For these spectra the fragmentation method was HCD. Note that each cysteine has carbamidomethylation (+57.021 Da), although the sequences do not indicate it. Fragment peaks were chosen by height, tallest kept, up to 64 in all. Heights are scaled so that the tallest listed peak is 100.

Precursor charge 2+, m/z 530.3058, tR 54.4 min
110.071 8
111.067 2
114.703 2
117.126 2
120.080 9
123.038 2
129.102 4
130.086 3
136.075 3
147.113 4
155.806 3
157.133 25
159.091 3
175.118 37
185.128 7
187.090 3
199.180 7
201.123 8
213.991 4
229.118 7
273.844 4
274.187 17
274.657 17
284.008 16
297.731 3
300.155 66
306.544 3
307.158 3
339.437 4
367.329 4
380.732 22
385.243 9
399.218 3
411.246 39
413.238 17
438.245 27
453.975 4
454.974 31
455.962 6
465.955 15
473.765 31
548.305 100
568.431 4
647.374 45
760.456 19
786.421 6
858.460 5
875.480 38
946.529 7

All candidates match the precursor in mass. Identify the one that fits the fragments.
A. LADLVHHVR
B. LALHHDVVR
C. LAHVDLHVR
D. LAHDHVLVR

LADLVHHVR, option A.

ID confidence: secure, 99%
Fragment annotation:
175.118 y(1)
274.187 y(2)
411.246 y(3)
548.305 y(4)
274.657 y(4)++
647.374 y(5)
760.456 y(6)
380.732 y(6)++
875.480 y(7)
438.245 y(7)++
946.529 y(8)
473.765 y(8)++
185.128 b(2)
300.155 b(3)
413.238 b(4)
786.421 b(7)
858.460 y(7)-NH3
157.133 a(2)
385.243 a(4)
201.123 int DL-CO
229.118 int DL
110.071 imm. H